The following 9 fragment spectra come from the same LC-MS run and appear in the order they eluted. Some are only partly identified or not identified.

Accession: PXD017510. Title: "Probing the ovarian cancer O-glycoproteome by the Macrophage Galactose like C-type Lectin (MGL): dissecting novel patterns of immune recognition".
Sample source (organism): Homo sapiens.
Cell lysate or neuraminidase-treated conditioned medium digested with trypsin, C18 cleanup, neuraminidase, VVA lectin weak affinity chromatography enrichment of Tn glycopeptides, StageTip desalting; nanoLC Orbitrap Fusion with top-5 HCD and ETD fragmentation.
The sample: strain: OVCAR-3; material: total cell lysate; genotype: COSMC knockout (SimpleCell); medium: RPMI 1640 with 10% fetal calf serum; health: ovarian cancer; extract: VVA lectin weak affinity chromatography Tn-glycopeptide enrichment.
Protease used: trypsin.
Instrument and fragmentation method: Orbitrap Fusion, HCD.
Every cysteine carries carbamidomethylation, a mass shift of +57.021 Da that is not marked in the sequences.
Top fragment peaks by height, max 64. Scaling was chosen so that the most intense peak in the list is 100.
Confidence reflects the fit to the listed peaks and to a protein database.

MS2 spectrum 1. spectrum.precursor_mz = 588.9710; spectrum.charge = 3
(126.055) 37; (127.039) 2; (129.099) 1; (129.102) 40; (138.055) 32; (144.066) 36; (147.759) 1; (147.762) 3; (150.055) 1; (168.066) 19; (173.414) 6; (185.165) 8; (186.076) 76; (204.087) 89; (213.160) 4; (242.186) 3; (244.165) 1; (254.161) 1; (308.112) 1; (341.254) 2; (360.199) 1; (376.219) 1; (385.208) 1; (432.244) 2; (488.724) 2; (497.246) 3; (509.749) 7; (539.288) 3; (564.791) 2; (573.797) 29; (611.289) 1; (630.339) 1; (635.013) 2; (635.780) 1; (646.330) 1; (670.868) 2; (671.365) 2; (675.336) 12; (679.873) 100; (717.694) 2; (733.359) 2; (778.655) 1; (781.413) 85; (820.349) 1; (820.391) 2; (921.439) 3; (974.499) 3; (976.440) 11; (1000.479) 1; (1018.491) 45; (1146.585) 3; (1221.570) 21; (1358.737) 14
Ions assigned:
360.199  y3
646.330  y6
733.359  y7
820.391  y8
921.439  y9
1018.491  y10
509.749  y10++
1146.585  y11
573.797  y11++
630.339  y12++
213.160  b2
341.254  b3
1000.479  y10-H2O
564.791  y11-H2O++
185.165  a2
138.055  HexNAc fragment oxonium
144.066  HexNAc fragment oxonium
168.066  HexNAc-2H2O oxonium
186.076  HexNAc-H2O oxonium
204.087  HexNAc oxonium
679.873  Y0++
781.413  Y1++
1358.737  Y0
242.186  internal IK
Match: VIKPTSSNTAQGR, carrying O-linked sugar of composition HexNAc2 (+406.159 Da) at an undetermined site
Conf.: high, 90%
Close rivals: none found

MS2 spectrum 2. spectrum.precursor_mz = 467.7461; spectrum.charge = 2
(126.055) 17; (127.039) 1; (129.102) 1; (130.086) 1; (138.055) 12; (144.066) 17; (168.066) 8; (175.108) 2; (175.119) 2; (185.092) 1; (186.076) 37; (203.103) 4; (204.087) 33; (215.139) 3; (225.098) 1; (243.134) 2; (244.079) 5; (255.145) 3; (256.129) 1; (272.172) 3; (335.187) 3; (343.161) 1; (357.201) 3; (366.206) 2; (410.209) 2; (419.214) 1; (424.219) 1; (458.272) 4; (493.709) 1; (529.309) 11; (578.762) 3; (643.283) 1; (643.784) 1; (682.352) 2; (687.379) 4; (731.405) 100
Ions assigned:
175.119  y1
272.172  y2
458.272  y4
529.309  y5
203.103  b2
255.145  y2-NH3
185.092  b2-H2O
256.129  b3-H2O
343.161  b4-H2O
175.108  a2
138.055  HexNAc fragment oxonium
144.066  HexNAc fragment oxonium
168.066  HexNAc-2H2O oxonium
186.076  HexNAc-H2O oxonium
204.087  HexNAc oxonium
366.206  Y0++
731.405  Y0
Match: TTASVPR and O-linked sugar of composition HexNAc1 (+203.079 Da), position not fixed by the fragments
Conf.: high, 90%
Close rivals: none found

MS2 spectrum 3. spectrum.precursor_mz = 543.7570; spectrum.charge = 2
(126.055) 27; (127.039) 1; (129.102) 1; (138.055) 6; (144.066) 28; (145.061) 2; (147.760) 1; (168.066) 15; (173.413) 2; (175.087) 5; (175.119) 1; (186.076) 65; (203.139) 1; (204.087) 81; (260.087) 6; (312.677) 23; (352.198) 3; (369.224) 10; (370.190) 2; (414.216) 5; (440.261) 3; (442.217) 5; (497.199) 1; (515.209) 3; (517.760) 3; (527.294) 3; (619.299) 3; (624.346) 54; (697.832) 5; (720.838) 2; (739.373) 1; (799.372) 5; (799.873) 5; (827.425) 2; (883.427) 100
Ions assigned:
175.119  y1
369.224  y3
440.261  y4
527.294  y5
624.346  y6
312.677  y6++
739.373  y7
370.190  y7++
145.061  b2
260.087  b3
515.209  b6
352.198  y3-NH3
497.199  b6-H2O
138.055  HexNAc fragment oxonium
144.066  HexNAc fragment oxonium
168.066  HexNAc-2H2O oxonium
186.076  HexNAc-H2O oxonium
204.087  HexNAc oxonium
442.217  Y0++
883.427  Y0
Match: SGDPSAPPR + O-linked sugar of composition HexNAc1 (+203.079 Da) (site open)
Conf.: high, 90%
Close rivals: none found

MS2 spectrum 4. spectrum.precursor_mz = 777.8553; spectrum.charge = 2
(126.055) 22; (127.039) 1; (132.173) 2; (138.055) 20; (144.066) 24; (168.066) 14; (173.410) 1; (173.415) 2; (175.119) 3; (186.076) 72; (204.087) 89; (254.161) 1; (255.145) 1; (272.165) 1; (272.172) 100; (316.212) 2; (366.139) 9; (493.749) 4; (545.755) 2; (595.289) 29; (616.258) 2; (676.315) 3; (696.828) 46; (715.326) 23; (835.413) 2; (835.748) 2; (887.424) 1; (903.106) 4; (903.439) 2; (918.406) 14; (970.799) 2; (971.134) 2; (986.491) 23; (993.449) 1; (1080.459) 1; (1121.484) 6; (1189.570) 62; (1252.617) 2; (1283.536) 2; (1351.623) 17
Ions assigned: -
Match: no peptide assigned

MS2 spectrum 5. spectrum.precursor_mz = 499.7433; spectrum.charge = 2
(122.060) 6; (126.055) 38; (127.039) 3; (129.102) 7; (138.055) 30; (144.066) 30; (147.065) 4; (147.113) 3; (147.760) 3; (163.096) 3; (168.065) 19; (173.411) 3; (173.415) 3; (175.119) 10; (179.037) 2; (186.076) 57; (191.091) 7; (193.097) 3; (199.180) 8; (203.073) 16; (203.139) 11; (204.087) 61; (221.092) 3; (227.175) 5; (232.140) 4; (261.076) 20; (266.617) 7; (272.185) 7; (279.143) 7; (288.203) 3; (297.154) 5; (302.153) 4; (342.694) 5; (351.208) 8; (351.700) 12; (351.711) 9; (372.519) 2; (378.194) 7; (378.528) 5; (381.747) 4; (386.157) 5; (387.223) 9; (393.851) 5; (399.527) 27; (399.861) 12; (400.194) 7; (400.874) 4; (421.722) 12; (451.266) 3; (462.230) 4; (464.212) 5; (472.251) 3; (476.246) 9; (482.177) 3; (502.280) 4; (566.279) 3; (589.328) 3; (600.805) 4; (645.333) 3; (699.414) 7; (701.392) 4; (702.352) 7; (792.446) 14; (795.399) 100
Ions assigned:
175.119  y1
232.140  y2
462.230  y4
221.092  b2
193.097  a2
138.055  HexNAc fragment oxonium
144.066  HexNAc fragment oxonium
168.065  HexNAc-2H2O oxonium
186.076  HexNAc-H2O oxonium
204.087  HexNAc oxonium
795.399  Y0
Match: GYIT[Glycan:O-HexNAc1]EGR
Conf.: high, 90%
Close rivals: none found

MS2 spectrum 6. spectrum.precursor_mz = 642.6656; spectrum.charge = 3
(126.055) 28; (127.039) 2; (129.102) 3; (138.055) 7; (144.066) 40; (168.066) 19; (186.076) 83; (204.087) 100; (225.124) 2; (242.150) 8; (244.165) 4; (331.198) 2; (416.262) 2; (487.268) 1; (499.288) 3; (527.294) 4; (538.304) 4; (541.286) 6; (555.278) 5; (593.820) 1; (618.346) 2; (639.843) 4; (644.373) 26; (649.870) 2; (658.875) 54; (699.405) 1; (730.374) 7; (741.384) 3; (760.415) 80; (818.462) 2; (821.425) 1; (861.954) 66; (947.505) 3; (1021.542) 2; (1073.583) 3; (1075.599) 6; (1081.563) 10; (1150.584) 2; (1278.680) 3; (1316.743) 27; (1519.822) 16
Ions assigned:
244.165  y2
331.198  y3
618.346  y6
818.462  y8
947.505  y9
1075.599  y10
538.304  y10++
242.150  b2
499.288  b4
699.405  b6
1073.583  b10
129.102  y1-H2O
593.820  y11-NH3++
225.124  b2-NH3
138.055  HexNAc fragment oxonium
144.066  HexNAc fragment oxonium
168.066  HexNAc-2H2O oxonium
186.076  HexNAc-H2O oxonium
204.087  HexNAc oxonium
658.875  Y0++
760.415  Y1++
1316.743  Y0
1519.822  Y1
Match: IQKESISSLSPK and O-linked sugar of composition HexNAc3 (+609.238 Da), position not fixed by the fragments
Conf.: high, 90%
Close rivals: none found

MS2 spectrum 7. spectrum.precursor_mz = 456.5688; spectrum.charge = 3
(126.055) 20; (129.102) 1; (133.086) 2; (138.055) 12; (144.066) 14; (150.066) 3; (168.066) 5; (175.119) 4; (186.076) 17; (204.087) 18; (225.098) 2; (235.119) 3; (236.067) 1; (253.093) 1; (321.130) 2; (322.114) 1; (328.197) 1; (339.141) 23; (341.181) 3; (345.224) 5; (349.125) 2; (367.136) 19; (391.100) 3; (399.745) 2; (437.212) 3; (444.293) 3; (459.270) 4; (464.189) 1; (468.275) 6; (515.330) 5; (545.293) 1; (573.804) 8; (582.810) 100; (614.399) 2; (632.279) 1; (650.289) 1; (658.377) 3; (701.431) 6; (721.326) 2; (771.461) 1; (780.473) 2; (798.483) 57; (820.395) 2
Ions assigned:
175.119  y1
345.224  y3
444.293  y4
515.330  y5
614.399  y6
701.431  y7
798.483  y8
399.745  y8++
468.275  y9++
367.136  b4
464.189  b5
650.289  b7
721.326  b8
820.395  b9
328.197  y3-NH3
780.473  y8-H2O
459.270  y9-H2O++
545.293  y11-H2O++
349.125  b4-H2O
632.279  b7-H2O
339.141  a4
138.055  HexNAc fragment oxonium
144.066  HexNAc fragment oxonium
168.066  HexNAc-2H2O oxonium
186.076  HexNAc-H2O oxonium
204.087  HexNAc oxonium
582.810  Y0++
225.098  internal DH-CO
235.119  internal HP
253.093  internal DH
Match: GGDHPS[Glycan:O-HexNAc1]VAVGIR
Conf.: high, 90%
Close rivals: none found

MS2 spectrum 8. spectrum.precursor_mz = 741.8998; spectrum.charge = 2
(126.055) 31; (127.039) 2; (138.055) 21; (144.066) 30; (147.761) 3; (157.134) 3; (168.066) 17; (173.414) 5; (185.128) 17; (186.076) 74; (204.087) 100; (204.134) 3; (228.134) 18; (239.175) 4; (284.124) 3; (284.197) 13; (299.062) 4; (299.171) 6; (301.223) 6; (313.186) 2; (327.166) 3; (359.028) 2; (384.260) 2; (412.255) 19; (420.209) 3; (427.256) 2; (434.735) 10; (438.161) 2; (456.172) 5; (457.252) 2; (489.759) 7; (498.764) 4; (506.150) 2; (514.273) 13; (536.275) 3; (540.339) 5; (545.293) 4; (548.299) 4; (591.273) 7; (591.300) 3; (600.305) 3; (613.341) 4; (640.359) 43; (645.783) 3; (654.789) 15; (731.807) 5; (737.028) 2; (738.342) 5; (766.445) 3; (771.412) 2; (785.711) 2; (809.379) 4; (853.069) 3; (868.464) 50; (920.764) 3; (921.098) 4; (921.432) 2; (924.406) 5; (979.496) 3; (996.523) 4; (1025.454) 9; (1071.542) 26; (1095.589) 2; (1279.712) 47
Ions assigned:
457.252  y4
514.273  y5
613.341  y6
771.412  y8
868.464  y9
434.735  y9++
996.523  y10
498.764  y10++
1095.589  y11
548.299  y11++
185.128  b2
284.197  b3
412.255  b4
766.445  b8
979.496  y10-NH3
489.759  y10-H2O++
157.134  a2
384.260  a4
138.055  HexNAc fragment oxonium
144.066  HexNAc fragment oxonium
168.066  HexNAc-2H2O oxonium
186.076  HexNAc-H2O oxonium
204.087  HexNAc oxonium
640.359  Y0++
1279.712  Y0
228.134  internal VQ
299.171  internal AVQ
Match: IAVQPGT[Glycan:O-HexNAc1]VGPQGR
Conf.: high, 90%
Close rivals: none found

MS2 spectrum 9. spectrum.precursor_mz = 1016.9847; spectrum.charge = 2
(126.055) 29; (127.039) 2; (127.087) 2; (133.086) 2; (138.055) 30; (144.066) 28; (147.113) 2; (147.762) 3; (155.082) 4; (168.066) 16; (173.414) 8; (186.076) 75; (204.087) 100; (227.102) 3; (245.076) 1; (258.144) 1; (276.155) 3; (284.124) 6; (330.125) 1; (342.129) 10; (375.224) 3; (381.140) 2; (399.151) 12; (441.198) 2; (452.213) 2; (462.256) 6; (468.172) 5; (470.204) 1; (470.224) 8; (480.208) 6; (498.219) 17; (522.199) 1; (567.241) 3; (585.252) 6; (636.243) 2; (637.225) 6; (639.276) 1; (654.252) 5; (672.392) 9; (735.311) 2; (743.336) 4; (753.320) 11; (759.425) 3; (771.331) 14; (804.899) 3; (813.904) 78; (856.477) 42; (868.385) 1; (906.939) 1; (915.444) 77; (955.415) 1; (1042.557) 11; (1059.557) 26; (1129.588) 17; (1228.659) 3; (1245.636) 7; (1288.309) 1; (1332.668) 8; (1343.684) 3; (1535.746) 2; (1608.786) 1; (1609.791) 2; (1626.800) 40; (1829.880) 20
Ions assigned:
147.113  y1
276.155  y2
375.224  y3
462.256  y4
672.392  y6
759.425  y7
856.477  y8
1042.557  y9
1129.588  y10
1228.659  y11
1343.684  y12
155.082  b2
284.124  b3
399.151  b4
498.219  b5
585.252  b6
771.331  b7
868.385  b8
955.415  b9
258.144  y2-H2O
381.140  b4-H2O
480.208  b5-H2O
567.241  b6-H2O
753.320  b7-H2O
127.087  a2
470.224  a5
743.336  a7
138.055  HexNAc fragment oxonium
144.066  HexNAc fragment oxonium
168.066  HexNAc-2H2O oxonium
186.076  HexNAc-H2O oxonium
204.087  HexNAc oxonium
813.904  Y0++
915.444  Y1++
1626.800  Y0
1829.880  Y1
227.102  internal PE
245.076  internal ED
342.129  internal PED
441.198  internal PEDV
Match: GPEDVSWPSPLSVEK and O-linked sugar of composition HexNAc2 (+406.159 Da), position not fixed by the fragments
Conf.: high, 90%
Close rivals: none found